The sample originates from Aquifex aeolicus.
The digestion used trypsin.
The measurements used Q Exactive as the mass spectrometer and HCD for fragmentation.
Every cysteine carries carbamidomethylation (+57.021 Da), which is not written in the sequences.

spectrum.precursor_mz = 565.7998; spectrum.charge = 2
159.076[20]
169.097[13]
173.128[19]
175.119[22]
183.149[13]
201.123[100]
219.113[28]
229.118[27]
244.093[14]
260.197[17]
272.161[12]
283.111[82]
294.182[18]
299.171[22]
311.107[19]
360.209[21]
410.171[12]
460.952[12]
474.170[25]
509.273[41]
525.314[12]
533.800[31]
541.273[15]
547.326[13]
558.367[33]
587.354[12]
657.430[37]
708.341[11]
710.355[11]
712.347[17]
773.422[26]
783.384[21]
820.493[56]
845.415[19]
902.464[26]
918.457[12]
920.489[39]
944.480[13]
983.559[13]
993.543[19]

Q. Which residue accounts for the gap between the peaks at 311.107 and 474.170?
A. The step is 163.063; tyrosine (Y) has residue mass 163.063 and matches it.

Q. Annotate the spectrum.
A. 260.197 y(2), 558.367 y(5), 657.430 y(6), 820.493 y(7), 983.559 y(8), 311.107 b(2), 474.170 b(3), 410.171 b(3)-CH4SO, 708.341 b(6)-CH4SO, 920.489 b(8)-CH4SO, 283.111 a(2), 533.800 prec-CH4SO++, 299.171 int. VAQ

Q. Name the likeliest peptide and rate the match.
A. {"M[Oxidation]YYVAQVIK": "99%"}

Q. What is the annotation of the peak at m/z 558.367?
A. What appears at m/z 558.367 is y(5), namely the last 5 residues (AQVIK), charge 1+.

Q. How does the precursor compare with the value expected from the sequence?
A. The calculated m/z equals 565.7994; accordingly, the error equals +0.8 ppm.

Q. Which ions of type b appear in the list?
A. b2 and b3.

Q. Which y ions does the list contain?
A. y2, y5, y6, y7 and y8.